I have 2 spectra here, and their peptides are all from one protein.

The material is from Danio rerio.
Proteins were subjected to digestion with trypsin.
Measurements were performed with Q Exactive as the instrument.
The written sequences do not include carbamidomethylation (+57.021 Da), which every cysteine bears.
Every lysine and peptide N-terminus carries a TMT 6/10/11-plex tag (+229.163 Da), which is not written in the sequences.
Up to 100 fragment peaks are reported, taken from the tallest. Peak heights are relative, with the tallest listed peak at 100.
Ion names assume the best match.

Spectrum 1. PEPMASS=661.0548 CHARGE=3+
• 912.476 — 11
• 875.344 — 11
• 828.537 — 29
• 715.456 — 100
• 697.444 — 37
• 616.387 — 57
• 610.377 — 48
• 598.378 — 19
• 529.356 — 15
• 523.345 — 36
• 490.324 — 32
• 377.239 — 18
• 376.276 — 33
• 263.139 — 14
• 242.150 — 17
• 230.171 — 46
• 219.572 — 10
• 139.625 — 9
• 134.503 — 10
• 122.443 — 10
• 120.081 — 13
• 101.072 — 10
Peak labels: 376.276 is y1, 523.345 is y2, 610.377 is y3, 912.476 is y6, 529.356 is b3, 616.387 is b4, 715.456 is b5, 828.537 is b6, 598.378 is b4-H2O, 697.444 is b5-H2O, 242.150 is int(LQ), 101.072 is imm Q, 120.081 is imm F, 230.171 is intact tag
Best candidate: VISSVLQLGNMSFK
Est. probability: 99%

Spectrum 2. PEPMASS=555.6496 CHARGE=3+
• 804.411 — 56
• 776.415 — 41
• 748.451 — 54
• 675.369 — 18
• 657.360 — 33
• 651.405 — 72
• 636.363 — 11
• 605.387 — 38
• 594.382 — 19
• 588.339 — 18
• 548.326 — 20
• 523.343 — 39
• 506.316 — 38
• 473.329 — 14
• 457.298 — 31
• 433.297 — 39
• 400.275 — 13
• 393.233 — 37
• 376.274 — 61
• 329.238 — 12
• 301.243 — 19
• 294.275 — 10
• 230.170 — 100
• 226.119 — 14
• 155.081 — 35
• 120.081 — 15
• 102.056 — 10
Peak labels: 376.274 is y1, 523.343 is y2, 594.382 is y3, 651.405 is y4, 748.451 is y5, 329.238 is b1, 400.275 is b2, 457.298 is b3, 588.339 is b4, 675.369 is b5, 804.411 is b6, 506.316 is y2-NH3, 657.360 is b5-H2O, 301.243 is a1, 776.415 is a6, 155.081 is int(PG), 226.119 is int(PGA), 102.056 is imm E, 120.081 is imm F, 230.170 is intact tag
Best candidate: VAGMSELPGAFK
Est. probability: 99%

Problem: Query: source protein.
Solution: Myosin-9 isoform X1 (myh9b, A0AC58J082).